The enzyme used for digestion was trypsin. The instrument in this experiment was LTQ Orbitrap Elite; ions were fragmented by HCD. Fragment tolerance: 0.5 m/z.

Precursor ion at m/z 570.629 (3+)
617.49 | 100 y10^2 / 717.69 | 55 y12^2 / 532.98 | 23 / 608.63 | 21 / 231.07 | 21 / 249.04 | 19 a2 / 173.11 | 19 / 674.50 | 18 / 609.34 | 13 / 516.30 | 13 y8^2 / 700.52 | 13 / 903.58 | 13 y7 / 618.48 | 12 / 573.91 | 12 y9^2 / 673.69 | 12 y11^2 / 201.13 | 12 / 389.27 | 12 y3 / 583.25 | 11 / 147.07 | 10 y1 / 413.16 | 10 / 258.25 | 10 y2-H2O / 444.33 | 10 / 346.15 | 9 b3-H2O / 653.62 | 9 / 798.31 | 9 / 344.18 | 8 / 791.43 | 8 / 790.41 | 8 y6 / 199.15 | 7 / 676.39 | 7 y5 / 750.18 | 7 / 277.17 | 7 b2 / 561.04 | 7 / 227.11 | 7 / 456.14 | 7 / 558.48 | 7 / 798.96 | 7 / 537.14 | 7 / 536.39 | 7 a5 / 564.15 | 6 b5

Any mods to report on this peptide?
No, none to report.

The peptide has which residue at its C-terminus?
Lysine, i.e. K.

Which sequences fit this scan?
* EFSISDKLNTWLEK 0.99

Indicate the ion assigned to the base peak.
The peak at m/z 617.49 is assigned to y10^2, which represents the last 10 residues (SDKLNTWLEK), charge 2+.

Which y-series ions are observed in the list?
y1, y3, y5, y6, y7, y8, y9, y10, y11 and y12.

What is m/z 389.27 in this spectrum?
Peak m/z 389.27 -> y3: the last 3 residues (LEK), charge 1+.